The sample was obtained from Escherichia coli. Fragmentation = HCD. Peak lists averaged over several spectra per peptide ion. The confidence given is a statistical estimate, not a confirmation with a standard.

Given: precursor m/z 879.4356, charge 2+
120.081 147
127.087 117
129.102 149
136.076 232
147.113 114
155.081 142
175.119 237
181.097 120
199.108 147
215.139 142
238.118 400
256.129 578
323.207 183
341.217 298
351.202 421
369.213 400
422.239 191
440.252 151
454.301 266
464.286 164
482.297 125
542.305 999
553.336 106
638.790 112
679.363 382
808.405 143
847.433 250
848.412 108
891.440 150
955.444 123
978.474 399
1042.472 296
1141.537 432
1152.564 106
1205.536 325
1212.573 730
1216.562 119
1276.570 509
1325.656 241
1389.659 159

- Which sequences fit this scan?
  GPTLIAYSM(+15.99)EHPGAAAR
Est. probability: 99%
Alternatives: nothing close

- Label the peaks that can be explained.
  542.305: y6; 1212.573: y12-CH4SO; 256.129: b3; 1276.570: y12; 1141.537: y11-CH4SO; 351.202: b4-H2O; 369.213: b4; 238.118: b3-H2O; 978.474: y10-CH4SO; 679.363: y7; 1205.536: y11; 341.217: a4; 1042.472: y10; 454.301: a5; 847.433: precursor-CH4SO²⁺; 1325.656: y13-CH4SO; 175.119: y1; 136.076: Y immonium; 464.286: b5-H2O; 1389.659: y13; 891.440: y9-CH4SO; 199.108: internal PT; 808.405: y8; 155.081: b2; 215.139: internal TL; 482.297: b5; 955.444: y9; 181.097: internal PT-H2O; 1216.562: b11; 127.087: a2; 638.790: y12²⁺; 1152.564: b11-CH4SO; 553.336: b6